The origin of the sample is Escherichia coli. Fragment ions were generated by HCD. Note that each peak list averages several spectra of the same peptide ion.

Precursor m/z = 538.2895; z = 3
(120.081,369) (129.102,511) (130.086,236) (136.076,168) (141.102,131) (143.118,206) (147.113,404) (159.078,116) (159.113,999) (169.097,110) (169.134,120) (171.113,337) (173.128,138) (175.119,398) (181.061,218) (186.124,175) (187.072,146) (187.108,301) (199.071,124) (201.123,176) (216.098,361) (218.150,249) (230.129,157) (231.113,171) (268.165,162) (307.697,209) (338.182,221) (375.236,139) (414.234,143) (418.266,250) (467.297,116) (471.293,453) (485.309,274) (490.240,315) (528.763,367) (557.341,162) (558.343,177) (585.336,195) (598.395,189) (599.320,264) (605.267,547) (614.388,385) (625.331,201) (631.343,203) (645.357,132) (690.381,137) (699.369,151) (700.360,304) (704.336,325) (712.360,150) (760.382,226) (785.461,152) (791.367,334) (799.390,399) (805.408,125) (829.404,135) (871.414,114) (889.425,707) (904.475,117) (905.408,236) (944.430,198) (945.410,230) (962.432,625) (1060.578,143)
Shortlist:
* VK(cam)SLIADEDNPNLK | 0.65
* (cam)-VKSLIADEDNPNLK | 0.35
These differ only in where the modification sits.
Source protein: Iron-sulfur cluster insertion protein ErpA (erpA, P0ACC3)
Position in protein: 19-32
Protein's organism: Escherichia coli
Matched peaks for the leading candidate:
ion	m/z
y1-H2O	129.102
y1-NH3	130.086
y1	147.113
b2-NH3	268.165
b4-H2O	467.297
y4	471.293
b4	485.309
y5	585.336
b5	598.395
y6	700.360
y7	829.404
y8	944.430